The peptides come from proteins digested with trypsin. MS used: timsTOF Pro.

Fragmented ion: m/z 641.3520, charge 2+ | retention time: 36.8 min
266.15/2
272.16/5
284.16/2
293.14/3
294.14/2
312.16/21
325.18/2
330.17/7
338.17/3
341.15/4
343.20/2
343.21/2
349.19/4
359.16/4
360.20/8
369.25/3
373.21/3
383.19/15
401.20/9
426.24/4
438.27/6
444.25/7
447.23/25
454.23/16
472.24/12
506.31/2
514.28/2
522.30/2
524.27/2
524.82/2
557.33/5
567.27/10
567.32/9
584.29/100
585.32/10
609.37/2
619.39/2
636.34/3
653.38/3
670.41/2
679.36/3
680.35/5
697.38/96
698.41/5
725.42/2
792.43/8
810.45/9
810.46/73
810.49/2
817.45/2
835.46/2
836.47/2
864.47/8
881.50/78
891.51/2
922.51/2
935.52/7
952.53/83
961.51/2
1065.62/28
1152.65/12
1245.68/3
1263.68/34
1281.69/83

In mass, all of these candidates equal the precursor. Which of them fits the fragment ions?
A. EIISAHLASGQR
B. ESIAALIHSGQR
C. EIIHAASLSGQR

B.

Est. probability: 0.99
Annotation: [(272.16, "internal SIA"), (312.16, "b3-H2O+"), (330.17, "b3+"), (343.20, "internal SIAA"), (349.19, "y6++"), (360.20, "y3+"), (373.21, "a4+"), (383.19, "b4-H2O+"), (401.20, "b4+"), (444.25, "a5+"), (447.23, "y4+"), (454.23, "b5-H2O+"), (472.24, "b5+"), (557.33, "a6+"), (567.27, "y5-NH3+"), (567.32, "b6-H2O+"), (584.29, "y5+"), (585.32, "b6+"), (670.41, "a7+"), (679.36, "y6-H2O+"), (680.35, "y6-NH3+"), (697.38, "y6+"), (698.41, "b7+"), (810.46, "y7+"), (817.45, "b8-H2O+"), (835.46, "b8+"), (864.47, "y8-NH3+"), (881.50, "y8+"), (922.51, "b9+"), (935.52, "y9-NH3+"), (952.53, "y9+"), (961.51, "b10-H2O+"), (1065.62, "y10+"), (1152.65, "y11+"), (1281.69, "p+")]